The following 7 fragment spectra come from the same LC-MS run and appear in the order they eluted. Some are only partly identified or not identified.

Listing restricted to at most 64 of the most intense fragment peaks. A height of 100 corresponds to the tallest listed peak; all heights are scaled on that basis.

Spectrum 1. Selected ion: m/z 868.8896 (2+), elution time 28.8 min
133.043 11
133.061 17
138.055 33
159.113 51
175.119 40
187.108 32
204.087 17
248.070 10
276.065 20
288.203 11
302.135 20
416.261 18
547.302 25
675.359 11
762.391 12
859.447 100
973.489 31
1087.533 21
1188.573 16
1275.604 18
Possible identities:
  SVDC[Carbamidomethyl]STNNPSQMQLR (0.99)
Mods: carbamidomethylation on C4
Calculated mass: 1735.7618 Da
Error: +1.7 ppm
Share of listed intensity explained: 87%
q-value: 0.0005
Protein's organism: Equus caballus
Peptide ends: one end was not made by the enzyme
Peak identities: 175.119 is y_1, 288.203 is y_2, 416.261 is y_3, 547.302 is y_4, 675.359 is y_5, 762.391 is y_6, 859.447 is y_7, 973.489 is y_8, 1087.533 is y_9, 1188.573 is y_10, 1275.604 is y_11, 187.108 is b_2, 302.135 is b_3, 159.113 is a_2, 248.070 is internal C[Carbamidomethyl]S, 276.065 is internal DC[Carbamidomethyl], 133.043 is imm(C(cam))

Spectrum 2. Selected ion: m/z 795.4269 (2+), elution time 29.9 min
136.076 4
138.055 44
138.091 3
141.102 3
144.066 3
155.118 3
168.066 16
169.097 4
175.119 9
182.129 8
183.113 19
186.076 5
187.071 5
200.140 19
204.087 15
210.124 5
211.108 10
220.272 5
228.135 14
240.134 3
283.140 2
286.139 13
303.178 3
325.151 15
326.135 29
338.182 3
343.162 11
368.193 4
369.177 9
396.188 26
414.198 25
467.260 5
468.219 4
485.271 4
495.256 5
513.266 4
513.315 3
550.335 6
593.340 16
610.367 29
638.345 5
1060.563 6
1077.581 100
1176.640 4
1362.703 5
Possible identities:
  QVDAVPANGQPPIQR (0.99)
Mods: none
Calculated mass: 1588.8322 Da
Error: +4.5 ppm
Share of listed intensity explained: 70%
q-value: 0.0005
Protein's organism: Equus caballus
Peptide ends: one end was not made by the enzyme
Peak identities: 175.119 is y_1, 303.178 is y_2, 513.315 is y_4, 610.367 is y_5, 1077.581 is y_10, 1176.640 is y_11, 1362.703 is y_13, 228.135 is b_2, 343.162 is b_3, 414.198 is b_4, 513.266 is b_5, 593.340 is y_5-NH3, 1060.563 is y_10-NH3, 210.124 is b_2-H2O, 211.108 is b_2-NH3, 325.151 is b_3-H2O, 326.135 is b_3-NH3, 396.188 is b_4-H2O, 495.256 is b_5-H2O, 200.140 is a_2, 485.271 is a_5, 141.102 is internal PA-CO, 169.097 is internal PA, 187.071 is internal DA, 283.140 is internal PAN, 286.139 is internal VDA, 468.219 is internal PANGQ

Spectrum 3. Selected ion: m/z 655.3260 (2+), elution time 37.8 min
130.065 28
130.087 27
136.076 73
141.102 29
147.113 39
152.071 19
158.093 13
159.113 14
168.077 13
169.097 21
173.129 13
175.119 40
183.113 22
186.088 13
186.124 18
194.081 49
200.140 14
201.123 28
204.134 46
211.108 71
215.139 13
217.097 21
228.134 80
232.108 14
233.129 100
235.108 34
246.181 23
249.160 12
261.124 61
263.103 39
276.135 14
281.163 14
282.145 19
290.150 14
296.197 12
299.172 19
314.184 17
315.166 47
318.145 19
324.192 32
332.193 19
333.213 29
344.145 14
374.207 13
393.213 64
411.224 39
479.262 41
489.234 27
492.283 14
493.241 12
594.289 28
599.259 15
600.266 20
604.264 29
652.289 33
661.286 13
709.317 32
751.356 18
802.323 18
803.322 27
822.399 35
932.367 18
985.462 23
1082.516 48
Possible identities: not identified

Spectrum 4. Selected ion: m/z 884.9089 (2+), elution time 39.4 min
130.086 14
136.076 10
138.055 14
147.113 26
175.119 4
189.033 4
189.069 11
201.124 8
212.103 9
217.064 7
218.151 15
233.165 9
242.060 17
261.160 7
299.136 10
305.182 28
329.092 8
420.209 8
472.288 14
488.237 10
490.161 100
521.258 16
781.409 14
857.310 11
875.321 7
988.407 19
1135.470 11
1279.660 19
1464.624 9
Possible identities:
  M[Oxidation]SASD[Dehydrated]PNSSIFLTDSAK (0.35)
  M[Oxidation]S[Dehydrated]ASDPNSSIFLTDSAK (0.35)
  M[Oxidation]SAS[Dehydrated]DPNSSIFLTDSAK (0.15)
Localization is not certain.
Protein's organism: Equus caballus
Peak identities, assuming the first: 147.113 is y_1, 218.151 is y_2, 305.182 is y_3, 420.209 is y_4, 521.258 is y_5, 781.409 is y_7, 1279.660 is y_12, 490.161 is b_5, 875.321 is b_9, 988.407 is b_10, 1135.470 is b_11, 1464.624 is b_14, 130.086 is y_1-NH3, 201.124 is y_2-NH3, 217.064 is b_2-H2O, 857.310 is b_9-H2O, 212.103 is internal PN, 233.165 is internal IF-CO, 261.160 is internal IF, 299.136 is internal PNS

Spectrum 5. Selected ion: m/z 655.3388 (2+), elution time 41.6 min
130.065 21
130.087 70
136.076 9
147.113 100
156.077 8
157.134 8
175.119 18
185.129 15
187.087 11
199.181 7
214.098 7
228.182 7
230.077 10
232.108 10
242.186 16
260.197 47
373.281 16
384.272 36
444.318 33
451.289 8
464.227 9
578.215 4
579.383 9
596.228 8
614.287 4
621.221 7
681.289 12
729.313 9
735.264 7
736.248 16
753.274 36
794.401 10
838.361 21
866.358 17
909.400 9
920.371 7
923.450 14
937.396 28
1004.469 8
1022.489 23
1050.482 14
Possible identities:
  DNLDRDIALLK, carrying an aluminium ion in place of three protons (+23.958 Da) at an undetermined site (0.90)
Protein's organism: Equus caballus
Peak identities: 147.113 is y_1, 260.197 is y_2, 373.281 is y_3, 444.318 is y_4, 230.077 is b_2, 614.287 is b_5, 753.274 is b_6, 866.358 is b_7, 937.396 is b_8, 1050.482 is b_9, 130.087 is y_1-NH3, 242.186 is y_2-H2O, 735.264 is b_6-H2O, 736.248 is b_6-NH3, 920.371 is b_8-NH3, 838.361 is a_7, 909.400 is a_8, 1022.489 is a_9, 157.134 is internal IA-CO, 185.129 is internal IA

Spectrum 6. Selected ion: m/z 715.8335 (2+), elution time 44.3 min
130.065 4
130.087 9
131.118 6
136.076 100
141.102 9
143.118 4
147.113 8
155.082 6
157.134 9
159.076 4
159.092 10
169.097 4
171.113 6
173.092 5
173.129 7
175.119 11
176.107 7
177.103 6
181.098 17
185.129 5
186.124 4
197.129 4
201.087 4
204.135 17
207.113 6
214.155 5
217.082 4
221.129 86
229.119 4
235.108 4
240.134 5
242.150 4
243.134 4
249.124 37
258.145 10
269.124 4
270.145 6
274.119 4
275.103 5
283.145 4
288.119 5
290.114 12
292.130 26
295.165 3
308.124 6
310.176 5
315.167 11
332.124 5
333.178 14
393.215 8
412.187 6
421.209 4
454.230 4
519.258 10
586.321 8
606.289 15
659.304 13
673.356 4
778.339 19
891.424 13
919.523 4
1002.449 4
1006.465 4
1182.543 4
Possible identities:
  TFYQIGDSWE[Carbamidomethyl]K (0.50)
  TFYQIGDSWEK[Carbamidomethyl] (0.20)
Localization is not certain.
Peak identities, assuming the first: 147.113 is y_1, 333.178 is y_2, 519.258 is y_3, 606.289 is y_4, 778.339 is y_6, 891.424 is y_7, 1182.543 is y_9, 249.124 is b_2, 412.187 is b_3, 130.087 is y_1-NH3, 315.167 is y_2-H2O, 1002.449 is y_8-NH3, 221.129 is a_2, 143.118 is internal IG-CO, 171.113 is internal IG, 214.155 is internal QI-CO, 242.150 is internal QI, 274.119 is internal SW, 292.130 is internal YQ, 136.076 is imm(Y), 159.092 is imm(W)

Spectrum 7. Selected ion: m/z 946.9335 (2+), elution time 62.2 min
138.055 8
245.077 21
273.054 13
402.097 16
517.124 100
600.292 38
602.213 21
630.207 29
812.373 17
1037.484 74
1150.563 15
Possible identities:
  C[Pyro-carbamidomethyl]EEDLLLPQPDC[Carbamidomethyl]PAPR (0.75)
Peak identities: 600.292 is y_5, 812.373 is y_7, 1037.484 is y_9, 1150.563 is y_10, 273.054 is b_2, 402.097 is b_3, 517.124 is b_4, 630.207 is b_5, 602.213 is a_5, 245.077 is internal ED

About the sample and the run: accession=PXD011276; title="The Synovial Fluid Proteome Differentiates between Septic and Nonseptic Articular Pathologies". The sample is from Equus caballus. The sample: material: synovial fluid; health: healthy; collection: post mortem, abattoir; extract: ProteoMiner low-abundance protein enrichment, on-bead tryptic digest. The proteins underwent trypsin digestion. Analysis was carried out on Q Exactive.